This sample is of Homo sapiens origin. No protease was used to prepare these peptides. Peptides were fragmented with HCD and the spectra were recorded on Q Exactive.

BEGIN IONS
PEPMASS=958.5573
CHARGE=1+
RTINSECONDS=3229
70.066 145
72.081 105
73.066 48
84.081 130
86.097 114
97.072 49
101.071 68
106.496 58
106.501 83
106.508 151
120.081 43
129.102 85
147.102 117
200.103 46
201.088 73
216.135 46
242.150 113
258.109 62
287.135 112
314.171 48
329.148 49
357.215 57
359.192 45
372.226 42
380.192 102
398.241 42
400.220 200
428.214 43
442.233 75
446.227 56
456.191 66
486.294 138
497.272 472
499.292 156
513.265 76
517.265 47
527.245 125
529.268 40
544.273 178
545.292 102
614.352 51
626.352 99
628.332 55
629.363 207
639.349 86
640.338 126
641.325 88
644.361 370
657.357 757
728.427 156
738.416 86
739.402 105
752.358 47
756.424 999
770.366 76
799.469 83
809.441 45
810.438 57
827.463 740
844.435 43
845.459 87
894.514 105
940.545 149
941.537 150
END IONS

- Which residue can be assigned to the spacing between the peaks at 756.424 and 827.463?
  The gap equals 71.039 and corresponds to alanine (A), which has a residue mass of 71.037.

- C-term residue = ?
  Leucine or isoleucine (L/I).

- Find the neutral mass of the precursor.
  It comes to 957.550 Da, via (m/z − 1.00728) × 1.

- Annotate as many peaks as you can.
  72.081 immonium V | 84.081 immonium K-NH3 | 86.097 immonium L/I | 101.071 immonium Q | 242.150 internal QI | 287.135 internal TGQ | 359.192 b3 | 398.241 internal GQIV | 400.220 internal TGQI | 527.245 b5-NH3 | 544.273 b5 | 629.363 a6 | 639.349 b6-H2O | 657.357 b6 | 728.427 a7 | 738.416 b7-H2O | 739.402 b7-NH3 | 756.424 b7 | 799.469 a8 | 810.438 b8-NH3 | 827.463 b8 | 940.545 prec-H2O | 941.537 prec-NH3

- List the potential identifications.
  KETGQIVAI
Confidence: near certain, 99%

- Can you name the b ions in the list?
  b3, b5, b6, b7 and b8.

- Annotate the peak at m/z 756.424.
  You are looking at b7 at m/z 756.424, which corresponds to the first 7 residues (KETGQIV), charge 1+.

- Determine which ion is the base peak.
  The ion at m/z 756.424 is b7, corresponding to the first 7 residues (KETGQIV), charge 1+.

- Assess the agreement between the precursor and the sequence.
  The error is +0.6 ppm relative to the theoretical m/z of 958.5568.